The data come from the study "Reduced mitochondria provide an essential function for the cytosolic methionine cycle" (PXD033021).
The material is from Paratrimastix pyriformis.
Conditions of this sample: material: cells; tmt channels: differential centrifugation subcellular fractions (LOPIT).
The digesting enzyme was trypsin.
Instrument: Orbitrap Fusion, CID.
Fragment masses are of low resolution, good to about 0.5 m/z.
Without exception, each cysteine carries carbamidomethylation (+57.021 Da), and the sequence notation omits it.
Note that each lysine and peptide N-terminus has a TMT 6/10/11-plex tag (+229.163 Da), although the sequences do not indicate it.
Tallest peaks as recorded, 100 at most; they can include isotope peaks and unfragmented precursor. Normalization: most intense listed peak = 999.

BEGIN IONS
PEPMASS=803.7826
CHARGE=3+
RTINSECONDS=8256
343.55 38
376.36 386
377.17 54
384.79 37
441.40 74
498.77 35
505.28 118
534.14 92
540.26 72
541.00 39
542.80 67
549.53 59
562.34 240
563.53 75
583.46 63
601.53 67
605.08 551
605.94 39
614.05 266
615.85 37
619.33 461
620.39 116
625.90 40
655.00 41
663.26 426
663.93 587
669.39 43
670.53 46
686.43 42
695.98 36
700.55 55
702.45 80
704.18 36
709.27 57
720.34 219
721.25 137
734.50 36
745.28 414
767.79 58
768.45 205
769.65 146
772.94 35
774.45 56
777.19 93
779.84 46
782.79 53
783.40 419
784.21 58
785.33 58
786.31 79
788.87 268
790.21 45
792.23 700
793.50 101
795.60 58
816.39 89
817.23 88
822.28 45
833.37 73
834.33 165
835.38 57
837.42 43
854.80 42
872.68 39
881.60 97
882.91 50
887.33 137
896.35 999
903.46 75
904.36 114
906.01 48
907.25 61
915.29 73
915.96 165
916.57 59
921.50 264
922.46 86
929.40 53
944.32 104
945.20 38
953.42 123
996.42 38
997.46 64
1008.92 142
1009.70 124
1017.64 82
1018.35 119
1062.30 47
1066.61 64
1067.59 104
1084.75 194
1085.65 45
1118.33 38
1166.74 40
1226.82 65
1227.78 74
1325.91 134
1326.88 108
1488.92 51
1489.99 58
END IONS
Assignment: LNVLVLDTEVYSNTGGQ[+0.9840]K
P(correct): 98%
Formula: C101[13C]8H179N23[15N]2O35 | Monoisotopic mass: 2408.3205 Da | Precursor error: +2.3 ppm | Cleavages seen: 12 of 17 | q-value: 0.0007 | Protein: Pyruvate:ferredoxin oxidoreductase (PAPYR_12211, A0ABQ8U3W5) | Location: 1712-1729 | Protein's organism: Paratrimastix pyriformis | Stretches of unproven order: L1-L4, D7-E9
Marked peaks: y1 at 376.36; y2 at 505.28; y3 at 562.34; y4 at 619.33; y5 at 720.34; y6 at 834.33; y7 at 921.50; y8 at 1084.75; b4 at 669.39; b5 at 768.45; b6 at 881.60; b9 at 1226.82; b9++ at 614.05; b10 at 1325.91; b10++ at 663.26; b11 at 1488.92; b11++ at 745.28; b12++ at 788.87; b14++ at 896.35; b16++ at 953.42; b17++ at 1017.64; y5-H2O at 702.45; y6-H2O at 816.39; y7-H2O at 903.46; y7-NH3 at 904.36; y8-H2O at 1066.61; y8-NH3 at 1067.59; b9-H2O++ at 605.08; y1 isotope at 377.17; y3 isotope at 563.53; y4 isotope at 620.39; y6 isotope at 835.38; y7 isotope at 922.46; y8 isotope at 1085.65; b10 isotope at 1326.88; b11 isotope at 1489.99